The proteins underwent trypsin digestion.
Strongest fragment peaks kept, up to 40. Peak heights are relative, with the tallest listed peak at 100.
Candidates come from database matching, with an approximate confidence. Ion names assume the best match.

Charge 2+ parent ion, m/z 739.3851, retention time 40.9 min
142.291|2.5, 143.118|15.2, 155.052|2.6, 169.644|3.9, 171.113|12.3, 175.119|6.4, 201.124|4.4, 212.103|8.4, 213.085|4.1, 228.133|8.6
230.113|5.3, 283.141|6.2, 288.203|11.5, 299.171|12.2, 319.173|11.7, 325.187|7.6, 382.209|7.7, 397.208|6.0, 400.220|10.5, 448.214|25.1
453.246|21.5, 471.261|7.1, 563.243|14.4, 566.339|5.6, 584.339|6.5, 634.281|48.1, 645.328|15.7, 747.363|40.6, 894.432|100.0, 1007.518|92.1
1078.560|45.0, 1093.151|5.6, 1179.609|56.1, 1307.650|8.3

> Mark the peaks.
894.432 is y8 | 1007.518 is y9 | 1179.609 is y11 | 634.281 is y6 | 1078.560 is y10 | 747.363 is y7 | 448.214 is y4 | 453.246 is b5-H2O | 645.328 is y12-H2O++ | 143.118 is a2 | 563.243 is y5 | 171.113 is b2 | 299.171 is b3 | 319.173 is y3 | 400.220 is b4 | 228.133 is int VQ | 212.103 is int QT-H2O | 1307.650 is y12 | 382.209 is b4-H2O | 471.261 is b5 | 584.339 is b6 | 175.119 is y1 | 230.113 is int QT

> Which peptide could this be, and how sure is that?
AVQTALFLADESGR
Certainty: 99%

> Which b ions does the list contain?
b2, b3, b4, b5 and b6.

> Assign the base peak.
The peak at m/z 894.432 is y8: the last 8 residues (FLADESGR), charge 1+.